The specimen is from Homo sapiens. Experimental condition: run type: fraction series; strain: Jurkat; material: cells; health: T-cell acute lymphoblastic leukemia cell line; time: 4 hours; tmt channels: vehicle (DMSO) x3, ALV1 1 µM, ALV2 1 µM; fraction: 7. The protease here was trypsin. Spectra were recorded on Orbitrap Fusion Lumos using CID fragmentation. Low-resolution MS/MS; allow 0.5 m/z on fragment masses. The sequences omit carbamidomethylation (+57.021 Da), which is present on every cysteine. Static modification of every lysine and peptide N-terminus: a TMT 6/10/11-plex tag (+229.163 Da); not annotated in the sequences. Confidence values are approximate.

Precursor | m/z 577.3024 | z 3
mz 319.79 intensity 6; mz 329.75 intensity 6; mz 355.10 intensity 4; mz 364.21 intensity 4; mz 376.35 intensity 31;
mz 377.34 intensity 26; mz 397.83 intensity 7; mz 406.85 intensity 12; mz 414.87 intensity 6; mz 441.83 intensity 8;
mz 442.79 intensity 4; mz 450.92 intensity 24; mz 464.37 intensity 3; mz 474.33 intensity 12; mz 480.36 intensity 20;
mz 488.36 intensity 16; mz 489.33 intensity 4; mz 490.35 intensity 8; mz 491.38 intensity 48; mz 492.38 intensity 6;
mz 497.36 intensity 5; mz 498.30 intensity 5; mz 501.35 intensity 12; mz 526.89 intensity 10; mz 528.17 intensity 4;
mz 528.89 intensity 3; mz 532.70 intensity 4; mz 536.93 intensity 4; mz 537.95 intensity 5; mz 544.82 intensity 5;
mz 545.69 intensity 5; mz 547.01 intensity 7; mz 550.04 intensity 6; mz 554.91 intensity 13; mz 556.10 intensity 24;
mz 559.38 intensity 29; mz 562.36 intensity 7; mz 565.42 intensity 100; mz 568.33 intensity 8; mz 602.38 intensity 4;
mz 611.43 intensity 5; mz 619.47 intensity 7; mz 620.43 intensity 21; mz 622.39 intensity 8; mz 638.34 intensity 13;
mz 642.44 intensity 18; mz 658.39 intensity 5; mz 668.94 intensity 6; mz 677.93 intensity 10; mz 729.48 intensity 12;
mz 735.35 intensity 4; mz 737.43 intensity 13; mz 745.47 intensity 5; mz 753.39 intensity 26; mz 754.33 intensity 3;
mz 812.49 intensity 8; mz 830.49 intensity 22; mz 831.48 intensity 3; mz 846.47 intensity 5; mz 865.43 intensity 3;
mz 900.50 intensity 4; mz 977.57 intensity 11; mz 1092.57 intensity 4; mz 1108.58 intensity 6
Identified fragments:
m/z 376.35: y1 +K
m/z 491.38: y2 +D
m/z 638.34: y3 +M[+15.9949]
m/z 319.79: y3^2
m/z 753.39: y4 +D
m/z 900.50: y5 +F
m/z 450.92: y5^2
m/z 501.35: y6^2 +T
m/z 544.82: y7^2 +S
m/z 474.33: b2 +IM
m/z 642.44: b4 +PA
m/z 729.48: b5 +S
m/z 830.49: b6 +T
m/z 977.57: b7 +F
m/z 1092.57: b8 +D
m/z 547.01: b8^2
m/z 677.93: b10^2 +M[+15.9949]D
m/z 735.35: y4-H2O
m/z 441.83: y5-H2O^2
m/z 812.49: b6-H2O
m/z 406.85: b6-H2O^2
m/z 480.36: b7-H2O^2
m/z 492.38: y2 M+1
m/z 754.33: y4 M+1
m/z 831.48: b6 M+1
Peptide: IMPASTFDM[+15.9949]DK
Confidence: 0.99
Not ruled out: none
Mods: oxidation on M9 | Monoisotopic mass: 1728.8832 Da | Precursor error: +1.2 ppm | Protein: Carnosine N-methyltransferase (CARNMT1, Q8N4J0) | Protein positions: 147-157 | Stretches of unproven order: I1-M2, P3-A4